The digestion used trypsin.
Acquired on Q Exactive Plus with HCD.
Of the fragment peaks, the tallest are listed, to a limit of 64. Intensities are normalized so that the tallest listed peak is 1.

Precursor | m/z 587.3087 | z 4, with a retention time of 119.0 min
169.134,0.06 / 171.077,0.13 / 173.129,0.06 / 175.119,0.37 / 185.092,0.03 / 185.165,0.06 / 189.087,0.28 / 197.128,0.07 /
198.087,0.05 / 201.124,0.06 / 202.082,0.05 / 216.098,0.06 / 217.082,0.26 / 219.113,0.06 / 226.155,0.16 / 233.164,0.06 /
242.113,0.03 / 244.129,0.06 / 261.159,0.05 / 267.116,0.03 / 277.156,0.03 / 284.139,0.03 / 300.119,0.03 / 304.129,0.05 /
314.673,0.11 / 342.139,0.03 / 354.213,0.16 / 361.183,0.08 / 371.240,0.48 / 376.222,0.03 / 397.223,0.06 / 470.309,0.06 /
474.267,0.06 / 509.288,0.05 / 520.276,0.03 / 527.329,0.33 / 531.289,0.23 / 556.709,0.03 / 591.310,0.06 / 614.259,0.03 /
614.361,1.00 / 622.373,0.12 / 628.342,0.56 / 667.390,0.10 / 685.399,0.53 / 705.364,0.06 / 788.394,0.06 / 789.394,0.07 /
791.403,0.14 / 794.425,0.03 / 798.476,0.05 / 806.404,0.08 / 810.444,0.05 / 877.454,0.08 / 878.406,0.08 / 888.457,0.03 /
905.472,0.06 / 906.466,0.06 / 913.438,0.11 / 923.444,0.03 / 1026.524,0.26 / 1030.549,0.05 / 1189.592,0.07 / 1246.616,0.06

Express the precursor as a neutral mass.
The calculation (m/z − 1.00728) × 4 returns 2345.206 Da.

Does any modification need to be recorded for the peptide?
Nope.

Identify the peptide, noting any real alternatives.
SETSPKPWIYGTSNLASGVPVR
Estimated probability: 0.99

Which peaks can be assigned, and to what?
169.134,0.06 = internal VP-CO / 171.077,0.13 = unknown / 173.129,0.06 = unknown / 175.119,0.37 = y1 / 185.092,0.03 = internal SP / 185.165,0.06 = unknown / 189.087,0.28 = a2 / 197.128,0.07 = internal VP /
198.087,0.05 = internal ASG-H2O / 201.124,0.06 = unknown / 202.082,0.05 = internal SN / 216.098,0.06 = internal ASG / 217.082,0.26 = b2 / 219.113,0.06 = unknown / 226.155,0.16 = internal PK / 233.164,0.06 = unknown /
242.113,0.03 = unknown / 244.129,0.06 = internal SGV / 261.159,0.05 = unknown / 267.116,0.03 = unknown / 277.156,0.03 = internal IY / 284.139,0.03 = internal PW / 300.119,0.03 = b3-H2O / 304.129,0.05 = unknown /
314.673,0.11 = unknown / 342.139,0.03 = unknown / 354.213,0.16 = y3-NH3 / 361.183,0.08 = unknown / 371.240,0.48 = y3 / 376.222,0.03 = unknown / 397.223,0.06 = internal PWI / 470.309,0.06 = y4 /
474.267,0.06 = unknown / 509.288,0.05 = internal PKPW / 520.276,0.03 = unknown / 527.329,0.33 = y5 / 531.289,0.23 = unknown / 556.709,0.03 = unknown / 591.310,0.06 = unknown / 614.259,0.03 = unknown /
614.361,1.00 = y6 / 622.373,0.12 = internal PKPWI / 628.342,0.56 = unknown / 667.390,0.10 = y7-H2O / 685.399,0.53 = y7 / 705.364,0.06 = unknown / 788.394,0.06 = unknown / 789.394,0.07 = unknown /
791.403,0.14 = unknown / 794.425,0.03 = unknown / 798.476,0.05 = y8 / 806.404,0.08 = unknown / 810.444,0.05 = unknown / 877.454,0.08 = unknown / 878.406,0.08 = unknown / 888.457,0.03 = unknown /
905.472,0.06 = unknown / 906.466,0.06 = unknown / 913.438,0.11 = b8 / 923.444,0.03 = unknown / 1026.524,0.26 = b9 / 1030.549,0.05 = unknown / 1189.592,0.07 = b10 / 1246.616,0.06 = b11

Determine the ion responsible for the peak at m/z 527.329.
The peak at m/z 527.329 comes from y5, that is, the last 5 residues (GVPVR), charge 1+.

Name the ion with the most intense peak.
m/z 614.361, ion y6, the last 6 residues (SGVPVR), charge 1+.

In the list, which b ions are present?
b2, b8, b9, b10 and b11.